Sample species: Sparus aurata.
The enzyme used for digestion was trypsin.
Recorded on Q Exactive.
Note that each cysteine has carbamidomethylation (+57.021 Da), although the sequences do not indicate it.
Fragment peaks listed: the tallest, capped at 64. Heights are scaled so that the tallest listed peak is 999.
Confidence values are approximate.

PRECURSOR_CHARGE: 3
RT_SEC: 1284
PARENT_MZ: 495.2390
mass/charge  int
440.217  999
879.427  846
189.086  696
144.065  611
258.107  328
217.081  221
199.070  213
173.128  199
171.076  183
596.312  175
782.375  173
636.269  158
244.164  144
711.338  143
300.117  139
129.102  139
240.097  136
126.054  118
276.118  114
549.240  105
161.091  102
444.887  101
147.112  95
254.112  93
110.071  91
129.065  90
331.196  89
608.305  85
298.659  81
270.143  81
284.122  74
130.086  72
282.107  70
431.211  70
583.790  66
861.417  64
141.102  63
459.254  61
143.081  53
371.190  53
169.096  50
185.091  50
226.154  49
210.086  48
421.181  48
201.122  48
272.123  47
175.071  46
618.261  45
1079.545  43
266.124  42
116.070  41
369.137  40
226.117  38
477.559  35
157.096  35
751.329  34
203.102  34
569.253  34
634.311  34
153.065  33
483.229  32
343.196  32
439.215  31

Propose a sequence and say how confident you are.
1. DTTSSLPADHQSPK, 99%

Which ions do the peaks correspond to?
- 147.112: y1 +K
- 244.164: y2 +P
- 331.196: y3 +S
- 459.254: y4 +Q
- 596.312: y5 +H
- 298.659: y5 2+
- 711.338: y6 +D
- 782.375: y7 +A
- 879.427: y8 +P
- 440.217: y8 2+
- 1079.545: y10 +SL
- 583.790: y11 2+ +S
- 634.311: y12 2+ +T
- 217.081: b2 +DT
- 129.102: y1-H2O
- 130.086: y1-NH3
- 226.154: y2-H2O
- 157.096: y3-H2O 2+
- 861.417: y8-H2O
- 431.211: y8-H2O 2+
- 199.070: b2-H2O
- 300.117: b3-H2O
- 189.086: a2
- 141.102: int PA-CO
- 169.096: int PA
- 173.128: int SL-CO
- 175.071: int SS
- 185.091: int SP
- 201.122: int SL
- 203.102: int TT
- 258.107: int TSS-H2O
- 266.124: int HQ
- 276.118: int TSS
- 284.122: int PAD
- 421.181: int PADH
- 549.240: int PADHQ
- 636.269: int PADHQS
- 110.071: imm H

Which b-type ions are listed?
b2.